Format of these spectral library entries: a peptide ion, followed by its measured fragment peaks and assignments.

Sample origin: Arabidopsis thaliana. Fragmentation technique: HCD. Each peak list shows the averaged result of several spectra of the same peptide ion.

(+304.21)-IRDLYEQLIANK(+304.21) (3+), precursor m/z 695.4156
```text
109.507, 176
110.071, 235
136.076, 817 (imm(Y))
140.985, 158
141.094, 230
143.100, 227
145.101, 209
145.109, 202
147.110, 187
159.104, 213
161.111, 215
163.111, 192
184.143, 181
201.185, 852
203.184, 646
205.190, 222
213.088, 525
219.196, 402
221.195, 328
305.213, 173 (cleaved tag)
345.215, 488 (b3++)
360.919, 306
401.759, 173 (b4++)
451.314, 425 (y1)
468.274, 220
469.290, 166
483.289, 208 (b5++)
499.297, 170
533.814, 173
547.811, 539 (b6++)
556.323, 401 (y11+++)
597.844, 286
611.841, 999 (b7++)
636.394, 214 (y3)
672.396, 274 (b3-NH3)
965.567, 181 (b5)
1066.627, 243 (a6)
1094.614, 511 (b6)
1222.675, 244 (b7)
1307.764, 171
```
Conf.: 99%

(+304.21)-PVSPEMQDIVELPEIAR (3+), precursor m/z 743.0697
```text
104.052, 196 (imm(M))
109.480, 148
109.496, 180
109.513, 167
141.094, 120
143.101, 126
171.100, 150
175.119, 467 (y1)
199.107, 291 (internal-PE-CO)
201.123, 230 (internal-DI-CO)
201.183, 127
215.139, 108
227.102, 999 (internal-PE)
229.119, 241 (internal-DI)
244.092, 182 (internal-QD)
246.155, 83 (y2)
255.153, 103
260.106, 83 (internal-MQ)
305.211, 129 (cleaved tag)
314.134, 99 (internal-SPE)
340.186, 297 (internal-ELP)
342.187, 132
359.239, 205 (y3)
370.179, 131
375.134, 125 (internal-MQD)
411.222, 87 (internal-PEIA)
473.335, 154 (a2)
501.329, 366 (b2)
568.309, 151 (y5-NH3)
570.352, 213 (b3-H2O)
585.334, 614 (y5)
588.361, 390 (b3)
601.231, 157 (internal-PEMQD)
698.418, 345 (y6)
814.459, 387 (b5)
827.461, 345 (y7)
926.530, 331 (y8)
1039.612, 87 (y9)
1188.572, 147
1917.470, 133
```
Conf.: 99%

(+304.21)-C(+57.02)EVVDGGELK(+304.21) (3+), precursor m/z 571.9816
```text
102.055, 279 (imm(E))
109.481, 170
109.493, 105
129.103, 123
141.094, 363
143.100, 140
145.109, 149
147.110, 275
158.093, 108
159.105, 124
161.112, 102
175.120, 156
183.112, 107
184.755, 96
184.798, 127
201.184, 547
203.184, 710
205.192, 174
219.195, 290
221.195, 388
232.141, 560
305.209, 209 (cleaved tag)
362.190, 240
374.230, 167
376.247, 262
404.278, 120
436.231, 255
444.277, 124
451.315, 677 (y1)
465.241, 382 (b1)
475.314, 187
503.277, 109
548.367, 124
564.399, 219 (y2)
565.921, 105
566.287, 253
594.284, 999 (b2)
604.362, 157
665.353, 158 (a3)
693.353, 422 (b3)
```
Conf.: 99%

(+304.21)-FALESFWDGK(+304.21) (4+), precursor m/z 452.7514
```text
102.055, 105 (imm(E))
109.338, 93
109.468, 81
109.501, 52
129.102, 47
130.065, 448
130.086, 65
132.080, 111
139.086, 77
141.093, 103
143.102, 96
145.100, 173
147.109, 70
149.116, 83
153.108, 217
157.133, 97
159.092, 999 (imm(W))
170.060, 129
187.086, 85
199.071, 55
201.184, 404
203.183, 221
205.190, 155
207.112, 242
215.139, 64
219.195, 264
221.193, 153
223.200, 107
243.133, 74
285.087, 94
304.225, 46
305.209, 118 (cleaved tag)
424.282, 157 (a1)
495.323, 64 (a2)
508.334, 206 (y2)
523.315, 531 (b2)
623.366, 98 (y3)
636.399, 126 (b3)
765.446, 38 (b4)
958.880, 43
```
Conf.: 99%

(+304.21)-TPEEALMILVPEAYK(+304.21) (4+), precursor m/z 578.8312
```text
104.053, 131 (imm(M))
106.807, 215
106.839, 131
109.540, 203
109.572, 203
136.075, 878 (imm(Y))
140.619, 204
166.937, 165
171.157, 150
171.220, 137
183.630, 140
183.665, 260
199.107, 620 (internal-PE-CO)
199.180, 134 (internal-IL-CO)
201.184, 405
217.137, 472 (internal-LM-CO)
219.194, 212
227.102, 888 (internal-PE)
227.177, 140 (internal-IL)
245.131, 424 (internal-LM)
249.991, 138
298.139, 414 (internal-PEA)
356.144, 284 (internal-PEE)
358.217, 155 (internal-LMI)
359.985, 500
362.230, 263
381.201, 203
388.246, 530
406.258, 999 (b1)
416.718, 170
451.313, 699 (y1)
562.476, 231
614.375, 313 (y2)
632.354, 254 (b3)
685.417, 285 (y3)
761.394, 499 (b4)
832.431, 734 (b5)
911.512, 175 (y5)
945.510, 498 (b6)
1076.545, 207 (b7)
```
Conf.: 99%

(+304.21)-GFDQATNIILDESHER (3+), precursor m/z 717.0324
```text
101.070, 168 (imm(Q))
109.472, 265
110.071, 921 (imm(H))
136.075, 294
139.086, 132
141.093, 255
143.100, 155
145.104, 208
147.108, 147
175.118, 710 (y1)
200.139, 151
201.183, 646
203.183, 403
205.189, 217
216.096, 188 (internal-TN)
219.193, 413
221.193, 228
223.200, 152
244.092, 143 (internal-DQ)
269.122, 141
305.209, 210 (cleaved tag)
312.665, 149
320.125, 107
362.228, 554 (b1)
451.313, 296
481.302, 176 (a2)
509.298, 446 (b2)
528.250, 331 (y4)
592.357, 95
624.325, 999 (b3)
641.351, 212
657.293, 581 (y5)
752.381, 712 (b4)
772.321, 325 (y6)
823.418, 265 (b5)
885.401, 430 (y7)
998.482, 259 (y8)
1038.508, 235 (b7)
```
Conf.: 99%